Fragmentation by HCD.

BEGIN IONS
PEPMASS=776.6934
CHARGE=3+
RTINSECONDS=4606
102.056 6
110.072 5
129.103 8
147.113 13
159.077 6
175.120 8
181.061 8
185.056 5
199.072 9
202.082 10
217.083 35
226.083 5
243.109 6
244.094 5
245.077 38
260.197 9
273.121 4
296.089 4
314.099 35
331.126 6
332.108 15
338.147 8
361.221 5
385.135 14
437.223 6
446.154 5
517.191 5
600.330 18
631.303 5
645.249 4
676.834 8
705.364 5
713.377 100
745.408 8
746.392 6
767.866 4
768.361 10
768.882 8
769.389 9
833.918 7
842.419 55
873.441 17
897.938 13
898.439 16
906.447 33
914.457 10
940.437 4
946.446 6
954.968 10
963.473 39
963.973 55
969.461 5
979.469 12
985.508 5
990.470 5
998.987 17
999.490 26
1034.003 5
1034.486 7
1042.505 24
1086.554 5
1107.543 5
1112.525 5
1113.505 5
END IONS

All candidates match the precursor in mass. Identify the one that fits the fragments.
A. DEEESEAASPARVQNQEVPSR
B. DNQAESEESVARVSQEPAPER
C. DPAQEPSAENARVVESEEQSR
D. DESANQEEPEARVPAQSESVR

D
Match counts for b and y ions: 3 for A, 4 for B, 1 for C and 15 for D.

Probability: 99%
Annotation:
m/z 175.120: y1+
m/z 361.221: y3+
m/z 873.441: y8+
m/z 437.223: y8++
m/z 600.330: y11++
m/z 713.377: y13++
m/z 842.419: y15++
m/z 906.447: y16++
m/z 963.473: y17++
m/z 998.987: y18++
m/z 1042.505: y19++
m/z 245.077: b2+
m/z 332.108: b3+
m/z 517.191: b5+
m/z 645.249: b6+
m/z 769.389: y14-NH3++
m/z 897.938: y16-NH3++
m/z 954.968: y17-NH3++
m/z 990.470: y18-NH3++
m/z 1034.003: y19-NH3++
m/z 314.099: b3-H2O+
m/z 385.135: b4-H2O+
m/z 217.083: a2+
m/z 159.077: int. SA
m/z 243.109: int. NQ
m/z 273.121: int. SAN
m/z 102.056: immonium E
m/z 898.439: y16-NH3++ isotope
m/z 963.973: y17++ isotope
m/z 999.490: y18++ isotope